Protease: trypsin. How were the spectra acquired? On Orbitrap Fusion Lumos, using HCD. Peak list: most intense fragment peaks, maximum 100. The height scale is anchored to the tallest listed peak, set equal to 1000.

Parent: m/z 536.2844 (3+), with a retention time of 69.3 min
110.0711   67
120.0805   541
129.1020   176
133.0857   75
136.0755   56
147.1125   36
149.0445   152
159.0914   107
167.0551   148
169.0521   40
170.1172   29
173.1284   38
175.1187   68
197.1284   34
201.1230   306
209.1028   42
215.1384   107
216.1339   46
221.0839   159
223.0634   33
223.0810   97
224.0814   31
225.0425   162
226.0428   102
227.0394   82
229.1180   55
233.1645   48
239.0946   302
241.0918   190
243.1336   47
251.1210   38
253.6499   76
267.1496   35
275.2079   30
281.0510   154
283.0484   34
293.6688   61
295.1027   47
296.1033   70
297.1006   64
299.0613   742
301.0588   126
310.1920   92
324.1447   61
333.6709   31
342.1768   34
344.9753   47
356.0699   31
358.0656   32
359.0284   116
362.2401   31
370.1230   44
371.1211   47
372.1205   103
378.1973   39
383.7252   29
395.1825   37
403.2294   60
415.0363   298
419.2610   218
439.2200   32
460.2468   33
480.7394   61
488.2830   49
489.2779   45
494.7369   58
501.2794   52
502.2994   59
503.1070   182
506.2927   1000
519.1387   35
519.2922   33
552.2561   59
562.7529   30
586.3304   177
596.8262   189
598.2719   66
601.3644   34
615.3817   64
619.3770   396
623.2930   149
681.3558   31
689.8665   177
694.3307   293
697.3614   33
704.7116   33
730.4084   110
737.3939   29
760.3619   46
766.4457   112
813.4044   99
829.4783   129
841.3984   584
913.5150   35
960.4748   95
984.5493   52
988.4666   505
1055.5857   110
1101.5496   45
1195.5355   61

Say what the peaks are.
147.1125: y1, 275.2079: y2, 362.2401: y3, 419.2610: y4, 506.2927: y5, 253.6499: y5 2+, 619.3770: y6, 310.1920: y6 2+, 766.4457: y7, 383.7252: y7 2+, 913.5150: y8, 984.5493: y9, 1055.5857: y10, 596.8262: y11 2+, 689.8665: y12 2+, 460.2468: y12 3+, 229.1180: b2, 552.2561: b4, 623.2930: b5, 694.3307: b6, 841.3984: b7, 988.4666: b8, 494.7369: b8 2+, 1101.5496: b9, 129.1020: y1-H2O, 488.2830: y5-H2O, 601.3644: y6-H2O, 519.2922: y10-H2O 2+, 681.3558: y12-NH3 2+, 201.1230: a2, 813.4044: a7, 960.4748: a8, 209.1028: internal-HA, 216.1339: internal-SK, 324.1447: internal-WH, 395.1825: internal-WHA, 110.0711: immonium H, 120.0805: immonium F, 159.0914: immonium W

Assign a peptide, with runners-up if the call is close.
{"DLWHAAFFLSGSKK": "99%"}